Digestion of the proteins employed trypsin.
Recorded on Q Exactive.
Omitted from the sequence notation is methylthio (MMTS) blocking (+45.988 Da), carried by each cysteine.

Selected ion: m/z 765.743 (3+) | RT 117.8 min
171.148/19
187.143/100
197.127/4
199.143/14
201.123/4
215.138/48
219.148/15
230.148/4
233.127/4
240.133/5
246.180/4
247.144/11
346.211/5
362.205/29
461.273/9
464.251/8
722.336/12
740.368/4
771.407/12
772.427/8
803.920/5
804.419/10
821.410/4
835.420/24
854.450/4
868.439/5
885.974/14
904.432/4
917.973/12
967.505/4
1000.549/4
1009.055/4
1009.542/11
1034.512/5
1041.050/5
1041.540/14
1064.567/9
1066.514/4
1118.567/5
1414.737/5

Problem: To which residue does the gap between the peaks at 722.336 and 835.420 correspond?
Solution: Observed difference: 113.084. Matching residue: leucine or isoleucine (L/I). Residue mass: 113.084.

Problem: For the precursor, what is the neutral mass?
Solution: That works out to 2294.207 Da: (m/z − 1.00728) × 3.

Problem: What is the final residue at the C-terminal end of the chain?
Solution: Lysine, K.

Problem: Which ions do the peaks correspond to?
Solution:
171.15 → int. VV-CO
187.14 → a2+
197.13 → b2-H2O+
199.14 → int. VV
215.14 → b2+
219.15 → int. FV-CO
230.15 → int. TK
246.18 → y2+
247.14 → int. FV
346.21 → int. FVV
362.21 → b3+
461.27 → b4+
464.25 → y4+
722.34 → y6+
803.92 → y14++
804.42 → y14++ isotope
835.42 → y7+
868.44 → y15++
885.97 → y16-CH4SO++
917.97 → y16++
967.51 → y17++
1041.05 → y18++
1064.57 → y9+
1118.57 → b10+
1414.74 → y13-CH4SO+

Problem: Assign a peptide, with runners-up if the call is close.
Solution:
1. TIFVVEKGDEITKLEEAM(ox)VK	99%

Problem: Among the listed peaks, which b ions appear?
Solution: b2, b3, b4 and b10.